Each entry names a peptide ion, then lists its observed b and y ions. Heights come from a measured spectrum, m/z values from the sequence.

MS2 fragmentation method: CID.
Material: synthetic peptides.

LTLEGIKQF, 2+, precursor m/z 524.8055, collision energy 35
(166.086 322) = y1
(215.139 355) = b2
(268.166 22) = y4(2+)
(294.145 300) = y2
(296.676 33) = y5(2+)
(328.223 67) = b3
(378.237 33) = b7(2+)
(417.740 500) = y7(2+)
(422.240 844) = y3
(442.266 622) = b8(2+)
(457.266 478) = b4
(468.263 267) = y8(2+)
(514.287 133) = b5
(535.324 133) = y4
(592.345 1000) = y5
(627.371 567) = b6
(721.388 544) = y6
(755.466 389) = b7
(834.472 944) = y7
(883.525 889) = b8
(935.520 111) = y8

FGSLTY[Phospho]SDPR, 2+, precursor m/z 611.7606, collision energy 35
(175.119 20) = y1
(205.097 10) = b2
(272.172 740) = y2
(292.129 20) = b3
(359.134 20) = y5(2+)
(387.199 30) = y3
(405.213 20) = b4
(409.658 10) = y6(2+)
(466.200 20) = y7(2+)
(474.231 30) = y4
(506.261 30) = b5
(509.716 40) = y8(2+)
(538.226 10) = y9(2+)
(717.260 80) = y5
(749.291 20) = b6
(818.308 160) = y6
(836.323 10) = b7
(931.392 30) = y7
(951.350 1000) = b8
(1018.424 10) = y8
(1075.446 10) = y9

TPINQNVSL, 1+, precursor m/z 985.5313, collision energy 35
(312.192 20) = b3
(426.235 60) = b4
(554.293 180) = b5
(560.304 20) = y5
(668.336 190) = b6
(674.347 90) = y6
(767.405 1000) = b7
(787.431 30) = y7
(854.437 180) = b8
(884.484 40) = y8

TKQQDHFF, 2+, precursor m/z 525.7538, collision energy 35
(166.086 70) = y1
(230.150 170) = b2
(243.637 20) = b4(2+)
(301.151 20) = b5(2+)
(313.155 250) = y2
(358.208 80) = b3
(369.680 90) = b6(2+)
(411.182 60) = y6(2+)
(443.214 1000) = b7(2+)
(450.214 180) = y3
(475.230 130) = y7(2+)
(486.267 90) = b4
(565.241 80) = y4
(601.294 140) = b5
(693.299 80) = y5
(738.353 330) = b6
(821.358 390) = y6
(885.421 70) = b7

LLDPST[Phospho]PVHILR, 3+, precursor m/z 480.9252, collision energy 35
(175.119 30) = y1
(201.147 20) = y3(2+)
(227.175 160) = b2
(342.202 120) = b3
(367.737 50) = y6(2+)
(401.287 10) = y3
(439.255 10) = b4
(458.244 30) = y7(2+)
(501.760 50) = y8(2+)
(520.744 10) = b9(2+)
(550.287 490) = y9(2+)
(607.800 1000) = y10(2+)
(664.342 50) = y11(2+)
(734.467 20) = y6